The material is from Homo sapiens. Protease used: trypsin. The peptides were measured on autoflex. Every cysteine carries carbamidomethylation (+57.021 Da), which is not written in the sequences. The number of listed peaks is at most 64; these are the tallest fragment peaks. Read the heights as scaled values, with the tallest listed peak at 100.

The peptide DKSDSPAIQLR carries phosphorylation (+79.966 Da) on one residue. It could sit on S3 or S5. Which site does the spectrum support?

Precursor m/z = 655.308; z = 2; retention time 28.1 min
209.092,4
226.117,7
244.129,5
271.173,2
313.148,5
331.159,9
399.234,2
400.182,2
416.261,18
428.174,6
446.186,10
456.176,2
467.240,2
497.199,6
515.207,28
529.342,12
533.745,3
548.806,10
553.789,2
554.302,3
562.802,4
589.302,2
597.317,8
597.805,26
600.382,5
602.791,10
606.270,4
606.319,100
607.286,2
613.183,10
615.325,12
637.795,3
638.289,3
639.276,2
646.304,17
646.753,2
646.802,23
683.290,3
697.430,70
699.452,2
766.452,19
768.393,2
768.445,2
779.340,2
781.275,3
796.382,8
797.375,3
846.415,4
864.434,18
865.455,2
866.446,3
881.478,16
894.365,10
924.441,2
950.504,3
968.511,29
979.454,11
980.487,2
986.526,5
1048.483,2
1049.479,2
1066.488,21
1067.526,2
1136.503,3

Localized to S5: DKSDS(ph)PAIQLR. Take b4 at 446.186, y7 at 864.434 and y8 at 979.454: this evidence fits S5 and not S3.

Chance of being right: 0.99
Labelled peaks:
606.319: parent-H3PO4++
697.430: y6
968.511: y9-H3PO4
515.207: b5-H3PO4
597.805: y10++
646.802: parent-NH3++
1066.488: y9
766.452: y7-H3PO4
416.261: y3
864.434: y7
646.304: parent-H2O++
881.478: y8-H3PO4
529.342: y4
979.454: y8
613.183: b5
894.365: b8
548.806: y10-H3PO4++
446.186: b4
331.159: b3
796.382: b8-H3PO4
226.117: b2-H2O
428.174: b4-H2O
244.129: b2
600.382: y5
313.148: b3-H2O
846.415: y7-H2O
533.745: y9++
683.290: b7-H3PO4
781.275: b7
924.441: b9-H3PO4
399.234: y3-NH3
271.173: y2-NH3
1049.479: y9-NH3
1048.483: y9-H2O